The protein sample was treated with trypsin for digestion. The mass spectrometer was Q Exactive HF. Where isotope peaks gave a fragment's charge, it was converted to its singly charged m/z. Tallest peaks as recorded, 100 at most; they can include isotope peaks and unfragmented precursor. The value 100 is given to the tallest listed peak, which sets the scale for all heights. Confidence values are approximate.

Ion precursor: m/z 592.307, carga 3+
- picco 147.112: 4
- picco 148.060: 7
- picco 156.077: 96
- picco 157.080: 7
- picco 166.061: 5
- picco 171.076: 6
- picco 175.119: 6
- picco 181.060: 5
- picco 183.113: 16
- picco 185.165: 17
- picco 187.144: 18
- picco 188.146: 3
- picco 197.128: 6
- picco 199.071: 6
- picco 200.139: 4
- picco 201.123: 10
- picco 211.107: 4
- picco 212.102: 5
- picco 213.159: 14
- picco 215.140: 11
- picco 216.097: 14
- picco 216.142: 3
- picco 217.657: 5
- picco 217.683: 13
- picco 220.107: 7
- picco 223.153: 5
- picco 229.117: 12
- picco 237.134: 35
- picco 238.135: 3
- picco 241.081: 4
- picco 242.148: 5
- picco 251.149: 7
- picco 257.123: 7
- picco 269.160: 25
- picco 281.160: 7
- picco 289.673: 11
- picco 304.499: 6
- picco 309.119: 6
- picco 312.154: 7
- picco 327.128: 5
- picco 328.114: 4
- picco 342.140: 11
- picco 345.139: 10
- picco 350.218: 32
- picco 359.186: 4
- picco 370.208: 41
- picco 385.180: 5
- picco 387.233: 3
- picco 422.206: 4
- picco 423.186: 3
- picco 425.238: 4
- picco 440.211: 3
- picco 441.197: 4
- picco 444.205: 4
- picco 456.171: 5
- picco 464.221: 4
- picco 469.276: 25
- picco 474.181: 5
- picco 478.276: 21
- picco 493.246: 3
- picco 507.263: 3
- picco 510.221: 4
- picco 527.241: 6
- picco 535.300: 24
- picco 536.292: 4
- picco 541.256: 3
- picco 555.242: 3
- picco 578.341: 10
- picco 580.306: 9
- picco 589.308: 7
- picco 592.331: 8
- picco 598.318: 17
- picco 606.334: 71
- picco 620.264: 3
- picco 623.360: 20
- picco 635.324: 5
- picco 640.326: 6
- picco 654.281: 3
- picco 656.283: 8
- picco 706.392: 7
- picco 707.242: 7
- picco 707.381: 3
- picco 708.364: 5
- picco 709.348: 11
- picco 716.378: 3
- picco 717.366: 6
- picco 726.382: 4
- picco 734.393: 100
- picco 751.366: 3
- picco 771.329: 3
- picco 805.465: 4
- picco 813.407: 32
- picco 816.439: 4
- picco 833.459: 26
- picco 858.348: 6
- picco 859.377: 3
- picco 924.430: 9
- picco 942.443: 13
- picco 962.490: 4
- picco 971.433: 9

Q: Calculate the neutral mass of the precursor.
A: The expression (m/z − 1.00728) × 3 evaluates to 1773.899 Da.

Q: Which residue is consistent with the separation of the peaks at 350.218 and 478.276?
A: gap=128.058; residue=glutamine (Q); residue mass=128.059

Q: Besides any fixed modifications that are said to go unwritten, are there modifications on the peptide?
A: Negative.

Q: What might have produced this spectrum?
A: VHIQGAQVESQEVTIH
Reliability: 0.99

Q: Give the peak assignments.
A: 156.077 (y(1)), 269.160 (y(2)), 370.208 (y(3)), 469.276 (y(4)), 598.318 (y(5)), 726.382 (y(6)), 813.407 (y(7)), 942.443 (y(8)), 237.134 (b(2)), 350.218 (b(3)), 478.276 (b(4)), 535.300 (b(5)), 606.334 (b(6)), 734.393 (b(7)), 833.459 (b(8)), 251.149 (y(2)-H2O), 580.306 (y(5)-H2O), 708.364 (y(6)-H2O), 709.348 (y(6)-NH3), 716.378 (b(7)-H2O), 717.366 (b(7)-NH3), 359.186 (b(7)-NH3 2+), 816.439 (b(8)-NH3), 578.341 (a(6)), 805.465 (a(8)), 183.113 (int(VT-H2O)), 187.144 (int(TI-CO)), 197.128 (int(TI-H2O)), 201.123 (int(VT)), 211.107 (int(VE-H2O)), 215.140 (int(TI)), 216.097 (int(SQ)), 229.117 (int(VE)), 242.148 (int(IQ)), 257.123 (int(QGA)), 327.128 (int(ESQ-H2O)), 345.139 (int(ESQ)), 385.180 (int(QGAQ)), 444.205 (int(QVES)), 474.181 (int(ESQE)), 157.080 (y(1) M+1), 188.146 (int(TI-CO) M+1), 216.142 (int(TI) M+1), 238.135 (b(2) M+1)

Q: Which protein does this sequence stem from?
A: Protein AHNAK2 (AHNAK2, Q8IVF2), residues 5465 to 5480.

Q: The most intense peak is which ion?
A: m/z: 734.393 | Ion: b(7) | Description: the first 7 residues (VHIQGAQ), charge 1+

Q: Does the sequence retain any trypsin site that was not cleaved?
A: No missed sites.